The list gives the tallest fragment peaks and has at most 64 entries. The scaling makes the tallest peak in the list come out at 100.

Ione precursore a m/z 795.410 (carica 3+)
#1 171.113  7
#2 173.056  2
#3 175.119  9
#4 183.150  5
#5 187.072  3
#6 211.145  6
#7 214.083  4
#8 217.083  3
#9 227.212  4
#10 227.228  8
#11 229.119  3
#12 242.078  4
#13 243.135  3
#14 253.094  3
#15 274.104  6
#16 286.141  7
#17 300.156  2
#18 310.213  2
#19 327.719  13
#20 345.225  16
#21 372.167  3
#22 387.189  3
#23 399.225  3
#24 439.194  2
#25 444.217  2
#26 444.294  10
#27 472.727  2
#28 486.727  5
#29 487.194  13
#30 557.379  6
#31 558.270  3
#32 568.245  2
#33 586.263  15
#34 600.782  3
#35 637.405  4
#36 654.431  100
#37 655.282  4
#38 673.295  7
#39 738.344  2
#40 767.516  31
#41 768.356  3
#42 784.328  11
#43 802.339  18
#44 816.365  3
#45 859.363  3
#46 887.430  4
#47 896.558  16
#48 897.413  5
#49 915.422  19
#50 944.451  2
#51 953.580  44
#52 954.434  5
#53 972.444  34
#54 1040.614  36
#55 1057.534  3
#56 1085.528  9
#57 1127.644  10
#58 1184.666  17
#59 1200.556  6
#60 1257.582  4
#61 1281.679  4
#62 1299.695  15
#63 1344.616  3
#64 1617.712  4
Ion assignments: 171.11 -> internal-LG; 173.06 -> internal-DG; 175.12 -> y1; 183.15 -> internal-LP-CO; 187.07 -> internal-GE; 211.15 -> internal-LP; 217.08 -> internal-SE; 229.12 -> internal-LD; 243.14 -> internal-EL; 253.09 -> internal-HD; 274.10 -> internal-SGE; 286.14 -> internal-GLD; 300.16 -> internal-ELG; 310.21 -> internal-PLV; 327.72 -> y6++; 345.23 -> y3; 372.17 -> b3; 387.19 -> internal-SELG; 399.23 -> internal-LGLD; 439.19 -> internal-SHDV; 444.29 -> y4; 486.73 -> b9++; 487.19 -> b4; 557.38 -> y5; 558.27 -> a5; 586.26 -> b5; 600.78 -> b11++; 637.41 -> y6-NH3; 654.43 -> y6; 655.28 -> b6-H2O; 673.30 -> b6; 767.52 -> y7; 784.33 -> b7-H2O; 802.34 -> b7; 887.43 -> a8; 896.56 -> y8; 897.41 -> b8-H2O; 915.42 -> b8; 944.45 -> a9; 953.58 -> y9; 954.43 -> b9-H2O; 972.44 -> b9; 1040.61 -> y10; 1057.53 -> a10; 1085.53 -> b10; 1127.64 -> y11; 1184.67 -> y12; 1200.56 -> b11; 1257.58 -> b12; 1281.68 -> y13-H2O; 1299.70 -> y13; 1344.62 -> b13; 1617.71 -> b16
Call: FSHDVSELGLDGSSGELPLVGIR [confident]
Theoretical neutral mass: 2383.2020 Da
Intensity explained: 94%
Backbone bonds with an ion: 19 of 22
Residues the ladder does not order: F1-H3, G21-I22

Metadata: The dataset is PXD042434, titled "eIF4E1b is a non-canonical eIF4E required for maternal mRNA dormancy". The material is from Danio rerio. The protease used was trypsin. Fragmentation technique: HCD.